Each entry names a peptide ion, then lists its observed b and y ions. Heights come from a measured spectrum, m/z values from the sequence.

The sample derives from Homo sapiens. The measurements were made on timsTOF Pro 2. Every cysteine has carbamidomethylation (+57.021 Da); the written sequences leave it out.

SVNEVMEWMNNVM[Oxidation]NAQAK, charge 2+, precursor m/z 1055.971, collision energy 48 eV
430.193   64 b4
529.262   85 b5
660.302   49 b6
678.324   100 y6
777.392   53 y7
789.345   50 b7
891.435   20 y8
975.424   64 b8
1005.478   74 y9
1136.519   77 y10
1322.598   17 y11
1433.619   50 b12

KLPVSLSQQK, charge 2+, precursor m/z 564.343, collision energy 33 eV
242.186   54 b2
403.230   46 y3
490.262   24 y4
603.346   41 y5
690.378   90 y6
725.456   29 b7
789.446   75 y7
886.499   100 y8
999.583   36 y9

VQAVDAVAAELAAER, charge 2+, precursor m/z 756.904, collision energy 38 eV
299.171   56 b3
446.236   31 y4
559.320   35 y5
584.304   34 b6
683.372   45 b7
688.362   31 y6
759.400   43 y7
830.437   17 y8
929.505   61 y9
1000.542   73 y10
1115.569   100 y11
1214.638   38 y12
1285.675   57 y13

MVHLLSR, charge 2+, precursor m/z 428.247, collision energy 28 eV
368.175   100 b3
375.235   53 y3
488.319   69 y4
594.343   26 b5
625.378   77 y5
724.446   25 y6

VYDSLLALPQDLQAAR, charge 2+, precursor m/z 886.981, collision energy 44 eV
378.166   62 b3
445.252   62 y4
558.336   70 y5
578.282   44 b5
691.366   31 b6
762.403   42 b7
875.487   69 b8
898.474   100 y8
1011.558   68 y9
1082.595   74 y10
1195.679   54 y11
1308.763   25 y12
1395.795   8 y13
1510.822   35 y14

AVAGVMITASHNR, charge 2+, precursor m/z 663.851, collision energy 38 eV
584.290   84 y5
685.338   100 y6
798.422   76 y7
929.462   68 y8
1028.531   36 y9
1085.552   79 y10
1156.589   50 y11

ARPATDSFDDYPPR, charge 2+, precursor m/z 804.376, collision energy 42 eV
325.198   33 b3
497.283   30 b5
532.288   100 y4
612.310   14 b6
647.315   19 y5
762.342   16 y6
961.437   30 b9
996.442   60 y8
1076.464   23 b10
1212.517   19 y10
1239.528   64 b11

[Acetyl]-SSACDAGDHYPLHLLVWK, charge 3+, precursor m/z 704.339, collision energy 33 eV
333.192   100 y2
432.261   36 y3
472.164   44 b9^2
545.345   34 y4
584.847   70 y9^2
658.429   16 y5
739.401   5 y12^2
774.920   46 y13^2
783.836   35 b14^2
795.488   11 y6
889.912   42 b16^2
908.572   49 y7
912.448   47 y15^2
947.967   48 y16^2
991.483   61 y17^2
1005.624   56 y8
1420.774   26 y11

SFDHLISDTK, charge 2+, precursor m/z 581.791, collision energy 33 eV
248.160   88 y2
487.194   95 b4
563.304   95 y5
600.278   100 b5
676.388   63 y6
713.362   88 b6
915.421   74 b8
928.473   45 y8